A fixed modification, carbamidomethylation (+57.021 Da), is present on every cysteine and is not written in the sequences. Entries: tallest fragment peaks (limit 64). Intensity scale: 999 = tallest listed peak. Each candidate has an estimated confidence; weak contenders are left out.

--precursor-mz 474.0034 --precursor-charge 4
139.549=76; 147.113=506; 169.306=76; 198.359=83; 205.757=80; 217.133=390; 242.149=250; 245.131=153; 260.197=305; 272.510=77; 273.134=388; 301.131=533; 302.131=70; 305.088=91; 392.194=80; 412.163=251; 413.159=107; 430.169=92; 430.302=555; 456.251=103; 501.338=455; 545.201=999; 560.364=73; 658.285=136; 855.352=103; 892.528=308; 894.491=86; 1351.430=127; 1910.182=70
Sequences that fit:
#1 HYEDLNTKPFFAGLIK - very high, 99%
PTMs: none
Formula: C90H133N21O24
Mass error: +0.7 ppm
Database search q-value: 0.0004
Protein match: Nucleoside diphosphate kinase (SMACR_04392, A0A8S8ZKY4)
Organism: Sordaria macrospora
Order not shown by the fragments: H1-Y2, N6-K8, P9-F11, G13-L14
Peak labels: 147.113: y1, 217.133: internal-PF-CO, 242.149: internal-AGL, 245.131: internal-PF, 260.197: y2, 273.134: a2, 301.131: b2, 392.194: internal-PFF, 412.163: b3-H2O, 430.169: b3, 430.302: y4, 501.338: y5, 545.201: b4, 658.285: b5, 855.352: b7-H2O, 892.528: y8

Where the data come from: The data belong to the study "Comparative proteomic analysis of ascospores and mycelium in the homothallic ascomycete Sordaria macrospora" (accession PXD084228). In terms of species, the sample is from Sordaria macrospora. Experimental condition: genotype: wild type; medium: SWG medium. Protease used: trypsin. Instrument = Q Exactive HF; fragmentation = HCD.